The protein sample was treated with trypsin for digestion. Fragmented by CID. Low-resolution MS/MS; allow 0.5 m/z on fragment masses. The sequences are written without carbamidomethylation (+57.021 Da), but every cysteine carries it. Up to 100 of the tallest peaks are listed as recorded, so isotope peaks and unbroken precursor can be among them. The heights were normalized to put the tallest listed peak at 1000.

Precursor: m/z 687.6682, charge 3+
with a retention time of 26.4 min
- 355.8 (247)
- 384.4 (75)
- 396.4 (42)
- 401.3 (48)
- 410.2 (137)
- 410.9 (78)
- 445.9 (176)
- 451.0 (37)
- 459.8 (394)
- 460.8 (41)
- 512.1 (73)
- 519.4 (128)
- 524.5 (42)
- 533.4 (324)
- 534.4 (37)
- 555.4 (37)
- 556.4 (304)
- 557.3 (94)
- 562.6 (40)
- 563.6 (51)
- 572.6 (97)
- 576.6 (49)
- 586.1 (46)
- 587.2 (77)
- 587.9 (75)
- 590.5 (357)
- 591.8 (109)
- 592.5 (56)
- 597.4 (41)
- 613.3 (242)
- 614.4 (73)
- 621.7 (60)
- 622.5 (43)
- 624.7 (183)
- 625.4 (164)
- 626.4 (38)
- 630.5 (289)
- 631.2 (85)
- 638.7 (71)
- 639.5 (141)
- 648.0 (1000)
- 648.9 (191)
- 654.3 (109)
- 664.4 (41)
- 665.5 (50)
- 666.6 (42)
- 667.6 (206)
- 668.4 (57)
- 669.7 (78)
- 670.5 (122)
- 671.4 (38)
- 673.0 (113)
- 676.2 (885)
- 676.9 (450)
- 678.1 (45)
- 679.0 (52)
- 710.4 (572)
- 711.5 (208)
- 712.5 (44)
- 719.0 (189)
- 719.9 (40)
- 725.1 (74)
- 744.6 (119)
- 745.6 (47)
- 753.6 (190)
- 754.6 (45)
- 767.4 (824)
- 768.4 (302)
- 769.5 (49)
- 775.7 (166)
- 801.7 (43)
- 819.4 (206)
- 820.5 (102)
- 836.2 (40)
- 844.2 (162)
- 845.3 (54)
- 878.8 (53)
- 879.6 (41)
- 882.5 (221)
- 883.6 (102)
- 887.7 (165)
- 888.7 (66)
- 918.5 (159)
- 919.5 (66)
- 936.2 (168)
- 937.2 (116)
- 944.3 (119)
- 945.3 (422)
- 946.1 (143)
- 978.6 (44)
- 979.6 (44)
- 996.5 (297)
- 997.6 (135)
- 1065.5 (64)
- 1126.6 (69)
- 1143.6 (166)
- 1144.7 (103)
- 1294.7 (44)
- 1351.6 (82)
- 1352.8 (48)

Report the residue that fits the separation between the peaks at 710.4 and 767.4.
The peaks are 57.0 apart, matching glycine (G) with residue mass 57.0.

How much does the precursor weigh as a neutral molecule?
2059.983 Da = 3 × (m/z − 1.00728).

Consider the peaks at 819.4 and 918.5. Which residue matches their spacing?
A difference of 99.1 is observed; it matches valine (V), residue mass 99.1.

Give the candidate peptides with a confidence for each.
TADSHLGHVFNDGPGPNGLR, probability 0.99

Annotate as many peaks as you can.
556.4 -> y5+, 613.3 -> y6+, 710.4 -> y7+, 767.4 -> y8+, 882.5 -> y9+, 996.5 -> y10+, 1143.6 -> y11+, 572.6 -> y11++, 719.0 -> y14++, 775.7 -> y15++, 844.2 -> y16++, 945.3 -> y18++, 630.5 -> y18+++, 625.4 -> b6+, 819.4 -> b8+, 410.2 -> b8++, 918.5 -> b9+, 459.8 -> b9++, 1065.5 -> b10+, 533.4 -> b10++, 590.5 -> b11++, 1294.7 -> b12+, 648.0 -> b12++, 1351.6 -> b13+, 676.2 -> b13++, 753.6 -> b15++, 944.3 -> b19++, 1126.6 -> y11-NH3+, 664.4 -> b7-H2O+, 744.6 -> b15-H2O++, 654.3 -> y19+++ or a7+, 887.7 -> y17++ or b18++, 557.3 -> y5+ 13C, 614.4 -> y6+ 13C, 626.4 -> b6+ 13C, 711.5 -> y7+ 13C, 768.4 -> y8+ 13C, 820.5 -> b8+ 13C, 883.6 -> y9+ 13C, 919.5 -> b9+ 13C, 997.6 -> y10+ 13C, 1144.7 -> y11+ 13C, 1352.8 -> b13+ 13C

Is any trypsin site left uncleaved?
None.

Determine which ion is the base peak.
It is b12++ at m/z 648.0: the first 12 residues (TADSHLGHVFND), charge 2+.

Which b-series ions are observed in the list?
b6, b8, b9, b10, b11, b12, b13, b15 and b19.

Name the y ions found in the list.
y5, y6, y7, y8, y9, y10, y11, y14, y15, y16 and y18.